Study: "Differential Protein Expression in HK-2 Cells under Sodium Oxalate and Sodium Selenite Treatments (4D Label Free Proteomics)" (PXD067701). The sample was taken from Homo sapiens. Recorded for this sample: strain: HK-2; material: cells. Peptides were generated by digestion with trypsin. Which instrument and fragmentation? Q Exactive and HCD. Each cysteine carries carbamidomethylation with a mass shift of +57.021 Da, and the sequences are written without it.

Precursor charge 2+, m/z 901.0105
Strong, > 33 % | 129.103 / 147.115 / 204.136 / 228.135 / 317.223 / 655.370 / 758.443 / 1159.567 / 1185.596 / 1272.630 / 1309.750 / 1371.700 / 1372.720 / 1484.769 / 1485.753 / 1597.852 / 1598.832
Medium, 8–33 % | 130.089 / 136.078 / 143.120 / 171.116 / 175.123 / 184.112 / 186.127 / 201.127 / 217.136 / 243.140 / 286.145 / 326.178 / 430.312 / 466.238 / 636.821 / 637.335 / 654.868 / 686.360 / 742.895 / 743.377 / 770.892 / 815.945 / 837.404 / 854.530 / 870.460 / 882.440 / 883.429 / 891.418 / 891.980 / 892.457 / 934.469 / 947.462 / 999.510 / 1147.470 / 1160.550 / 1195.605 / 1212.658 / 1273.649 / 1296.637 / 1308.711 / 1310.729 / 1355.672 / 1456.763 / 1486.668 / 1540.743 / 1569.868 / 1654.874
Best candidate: AVDYENVRPDIVLLGK
Estimated confidence: 99%
Competing matches: none close
Formula: C81H133N21O25; Theoretical neutral mass: 1799.9781 Da; Intensity explained: 52%; Bond coverage: 9 of 15; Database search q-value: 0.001; Source protein: Ornithine aminotransferase, mitochondrial (OAT, P04181); Location: 277-292; Taxon: Homo sapiens; Cleavage: one end was not made by the enzyme; Order taken from the database: A1-V2, Y4-R8, P9-D10
Fragment ions:
mz,ion
129.10,y1-H2O+
130.09,y1-NH3+
136.08,immonium Y
143.12,a2+
147.12,y1+
171.12,b2+
186.13,y2-H2O+
204.14,y2+
286.15,b3+
317.22,y3+
430.31,y4+
636.82,b11++
686.36,b12++
742.90,b13++
758.44,y13++
815.95,y14++
854.53,y8+
891.98,precursor-H2O++
947.46,b8+
1159.57,b10+
1272.63,b11+
1371.70,b12+
1484.77,b13+
1569.87,a14+
1597.85,b14+
1654.87,b15+